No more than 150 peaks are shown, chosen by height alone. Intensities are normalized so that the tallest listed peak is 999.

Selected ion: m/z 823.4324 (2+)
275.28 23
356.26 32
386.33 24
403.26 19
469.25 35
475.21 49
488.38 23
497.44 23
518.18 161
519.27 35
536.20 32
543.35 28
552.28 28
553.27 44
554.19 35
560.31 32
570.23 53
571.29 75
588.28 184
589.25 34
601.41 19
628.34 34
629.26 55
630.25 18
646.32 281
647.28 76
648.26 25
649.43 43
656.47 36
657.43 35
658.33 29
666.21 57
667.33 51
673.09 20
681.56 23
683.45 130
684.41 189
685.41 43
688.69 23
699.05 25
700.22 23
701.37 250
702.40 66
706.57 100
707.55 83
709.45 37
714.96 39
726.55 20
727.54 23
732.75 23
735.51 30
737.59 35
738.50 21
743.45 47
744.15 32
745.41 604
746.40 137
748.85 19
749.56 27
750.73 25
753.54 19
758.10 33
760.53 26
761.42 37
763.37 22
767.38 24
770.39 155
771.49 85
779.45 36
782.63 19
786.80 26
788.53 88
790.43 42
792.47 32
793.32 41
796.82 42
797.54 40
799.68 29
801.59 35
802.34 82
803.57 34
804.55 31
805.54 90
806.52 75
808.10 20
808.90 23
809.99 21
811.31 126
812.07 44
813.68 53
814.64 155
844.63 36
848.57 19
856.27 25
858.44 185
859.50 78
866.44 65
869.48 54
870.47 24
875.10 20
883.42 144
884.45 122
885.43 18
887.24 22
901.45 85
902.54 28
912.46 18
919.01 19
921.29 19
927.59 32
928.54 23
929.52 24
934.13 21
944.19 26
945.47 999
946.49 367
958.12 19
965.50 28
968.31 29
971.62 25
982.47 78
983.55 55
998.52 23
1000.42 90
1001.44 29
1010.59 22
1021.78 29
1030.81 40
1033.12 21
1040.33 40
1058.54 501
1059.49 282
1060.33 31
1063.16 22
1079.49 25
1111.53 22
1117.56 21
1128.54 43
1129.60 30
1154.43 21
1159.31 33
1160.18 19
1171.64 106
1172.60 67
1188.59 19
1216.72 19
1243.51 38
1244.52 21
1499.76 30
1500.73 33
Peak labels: 275.28: y2 +QK, 403.26: y3 +Q, 518.18: y4 +D, 646.32: y5 +Q, 745.41: y6 +V, 858.44: y7 +I, 945.47: y8 +S, 1058.54: y9 +I, 1171.64: y10 +L, 475.21: b4, 588.28: b5 +L, 701.37: b6 +I, 788.53: b7 +S, 901.45: b8 +I, 1000.42: b9 +V, 1128.54: b10 +Q, 1243.51: b11 +D, 1499.76: b13 +QQ, 629.26: y5-NH3, 570.23: b5-H2O, 571.29: b5-NH3, 683.45: b6-H2O, 684.41: b6-NH3, 770.39: b7-H2O, 883.42: b8-H2O, 982.47: b9-H2O, 1111.53: b10-NH3, 560.31: a5, 814.64: precursor-H2O++, 519.27: y4 13C, 589.25: b5 13C, 630.25: y5-NH3 13C, 647.28: y5 13C, 685.41: b6-NH3 13C, 702.40: b6 13C, 746.40: y6 13C, 771.49: b7-H2O 13C, 859.50: y7 13C, 902.54: b8 13C, 946.49: y8 13C, 1001.44: b9 13C, 1059.49: y9 13C, 1129.60: b10 13C, 1172.60: y10 13C, 1244.52: b11 13C, 1500.73: b13 13C
Proposed peptide: MTNQLISIVQDQQK 0.99
Modified residues: none
Chemical formula: C69H120N20O24S
Error: -0.2 ppm
Share of listed intensity explained: 64%
Bonds covered: 10 of 13
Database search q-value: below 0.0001
Protein match: Coiled-coil domain-containing protein 51 (A0A8W8LXY5)
Neutral mass: 1644.850 Da
Order taken from the database: M1-Q4

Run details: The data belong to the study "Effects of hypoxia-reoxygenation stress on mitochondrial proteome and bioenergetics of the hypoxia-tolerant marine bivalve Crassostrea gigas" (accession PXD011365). The sample material stems from Magallana gigas. Sample details: material: gill mitochondria; extract: phosphoprotein-enriched mitochondrial proteins. Enzymatic digestion was performed using trypsin. Expect fragment mass errors of up to 0.5 m/z.